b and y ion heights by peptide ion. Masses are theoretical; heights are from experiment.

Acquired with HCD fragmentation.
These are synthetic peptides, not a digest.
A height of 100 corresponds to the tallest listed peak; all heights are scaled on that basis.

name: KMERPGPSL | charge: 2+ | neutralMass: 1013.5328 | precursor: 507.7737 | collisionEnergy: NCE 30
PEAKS
132.102  2.8 = y1 | 219.134  0.8 = y2 | 260.143  3.5 = b2 | 316.187  4.7 = y3 | 350.184  0.7 = b6(2+) | 373.208  0.9 = y4 | 389.185  3.4 = b3 | 398.710  5.9 = b7(2+)
442.226  14.4 = b8(2+) | 443.726  1.4 = y8(2+) | 470.261  17.1 = y5 | 545.286  10.9 = b4 | 626.362  10.3 = y6 | 699.361  3.9 = b6 | 755.405  54.1 = y7 | 883.445  1.5 = b8
886.445  100.0 = y8
END

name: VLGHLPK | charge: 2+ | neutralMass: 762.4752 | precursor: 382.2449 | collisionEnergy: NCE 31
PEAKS
147.113  100.0 = y1 | 244.166  29.8 = y2 | 276.169  9.4 = y5(2+) | 332.711  16.7 = y6(2+) | 357.250  14.0 = y3 | 407.240  31.5 = b4 | 520.324  19.1 = b5 | 551.330  43.8 = y5
617.377  14.6 = b6 | 664.414  29.2 = y6
END

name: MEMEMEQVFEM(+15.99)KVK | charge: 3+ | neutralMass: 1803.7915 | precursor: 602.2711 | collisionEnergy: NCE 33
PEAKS
147.113  13.4 = y1 | 246.181  8.4 = y2 | 261.090  100.0 = b2 | 325.681  0.8 = y5(2+) | 374.276  7.9 = y3 | 392.131  16.5 = b3 | 399.215  6.6 = y6(2+) | 448.749  2.3 = y7(2+)
512.778  2.6 = y8(2+) | 521.173  16.2 = b4 | 521.312  12.3 = y4 | 577.300  6.2 = y9(2+) | 642.820  14.9 = y10(2+) | 650.354  17.8 = y5 | 652.214  5.5 = b5 | 707.341  12.3 = y11(2+)
772.862  25.0 = y12(2+) | 781.257  4.5 = b6 | 797.423  52.5 = y6 | 837.383  11.2 = y13(2+) | 896.491  22.6 = y7 | 1024.550  11.7 = y8 | 1153.592  10.8 = y9 | 1284.633  6.9 = y10
1413.675  2.5 = y11
END

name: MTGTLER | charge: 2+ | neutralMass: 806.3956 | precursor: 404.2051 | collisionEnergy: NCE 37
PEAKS
175.119  73.0 = y1 | 233.095  8.8 = b2 | 304.162  16.8 = y2 | 417.246  18.5 = y3 | 518.293  15.1 = y4 | 575.315  100.0 = y5 | 676.362  79.9 = y6
END

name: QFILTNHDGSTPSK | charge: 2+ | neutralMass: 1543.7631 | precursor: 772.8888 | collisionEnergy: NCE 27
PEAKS
147.113  23.5 = y1 | 234.145  12.0 = y2 | 276.134  57.4 = b2 | 331.198  90.5 = y3 | 389.218  72.4 = b3 | 522.241  18.0 = y10(2+) | 576.299  34.6 = y6 | 578.783  36.1 = y11(2+)
635.325  60.3 = y12(2+) | 691.326  16.0 = y7 | 708.859  20.5 = y13(2+) | 828.385  42.4 = y8 | 942.428  42.9 = y9 | 969.479  15.0 = b8 | 1043.475  89.7 = y10 | 1156.559  100.0 = y11
1269.643  49.0 = y12
END